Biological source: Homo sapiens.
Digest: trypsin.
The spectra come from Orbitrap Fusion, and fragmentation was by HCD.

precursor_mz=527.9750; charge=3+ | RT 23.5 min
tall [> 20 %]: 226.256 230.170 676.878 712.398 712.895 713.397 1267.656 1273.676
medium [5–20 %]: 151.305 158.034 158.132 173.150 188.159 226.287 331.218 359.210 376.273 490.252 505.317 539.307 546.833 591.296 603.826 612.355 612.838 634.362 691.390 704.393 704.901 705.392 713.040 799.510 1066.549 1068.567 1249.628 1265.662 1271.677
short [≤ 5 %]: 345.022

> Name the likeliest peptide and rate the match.
[TMT6plex]-EMTK[TMT6plex]EEK[TMT6plex] (confidence 99%)

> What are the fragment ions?
mz,ion
376.273,y1
505.317,y2
634.362,y3
546.833,y5 2+
612.355,y6 2+
359.210,b1
490.252,b2
591.296,b3
539.307,b5 2+
603.826,b6 2+
331.218,a1
230.170,whole tag

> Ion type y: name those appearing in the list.
y1, y2, y3, y5 and y6.

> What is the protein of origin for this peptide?
Translation initiation factor eIF2B subunit delta (EIF2B4, Q9UI10), residues 30 to 36.

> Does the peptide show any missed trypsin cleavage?
Count: 1. Location: after K4.

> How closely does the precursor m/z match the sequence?
The theoretical value, m/z 527.9757, yields a relative error of -1.3 ppm.